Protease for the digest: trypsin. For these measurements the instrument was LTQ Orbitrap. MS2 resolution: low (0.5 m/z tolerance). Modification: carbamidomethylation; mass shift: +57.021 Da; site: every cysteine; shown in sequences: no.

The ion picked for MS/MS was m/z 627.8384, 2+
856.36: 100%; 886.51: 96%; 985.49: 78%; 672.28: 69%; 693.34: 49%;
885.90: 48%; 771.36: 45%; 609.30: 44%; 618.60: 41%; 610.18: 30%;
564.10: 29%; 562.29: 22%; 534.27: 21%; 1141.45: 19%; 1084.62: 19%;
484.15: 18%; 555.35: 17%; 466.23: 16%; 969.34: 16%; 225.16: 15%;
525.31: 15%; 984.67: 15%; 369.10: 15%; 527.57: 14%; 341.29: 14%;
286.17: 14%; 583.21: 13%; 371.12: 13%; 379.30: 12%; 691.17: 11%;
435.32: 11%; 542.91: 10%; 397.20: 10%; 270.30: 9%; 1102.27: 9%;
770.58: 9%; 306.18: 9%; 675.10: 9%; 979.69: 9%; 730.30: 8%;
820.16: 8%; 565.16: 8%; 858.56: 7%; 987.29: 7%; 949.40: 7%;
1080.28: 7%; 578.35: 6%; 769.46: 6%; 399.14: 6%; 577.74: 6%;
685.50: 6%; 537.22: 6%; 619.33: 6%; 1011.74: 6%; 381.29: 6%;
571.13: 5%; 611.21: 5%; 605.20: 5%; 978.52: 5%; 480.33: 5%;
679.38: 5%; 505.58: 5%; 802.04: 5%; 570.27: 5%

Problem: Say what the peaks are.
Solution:
y_3 +EDK[Label:13C(6)]	397.20
y_4 +Q	525.31
y_5 +F	672.28
y_6 +V	771.36
y_7 +D	886.51
y_8 +V	985.49
y_9 +V	1084.62
y_9(2+)	542.91
y_10 +G	1141.45
b_3 +LGV	270.30
b_4 +V	369.10
b_5 +D	484.15
b_6 +V	583.21
b_7 +F	730.30
b_8 +Q	858.56
b_9 +E	987.29
b_10 +D	1102.27
b_5-18	466.23
b_9-18	969.34
a_4	341.29
a_6	555.35
p-18(2+)	618.60

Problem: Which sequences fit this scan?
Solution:
#1 LGVVDVFQEDK[Label:13C(6)] 0.99

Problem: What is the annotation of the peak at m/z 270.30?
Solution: Ion: b_3. m/z: 270.30. Corresponds to the first 3 residues (LGV), charge 1+.

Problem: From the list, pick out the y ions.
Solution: y3, y4, y5, y6, y7, y8, y9 and y10.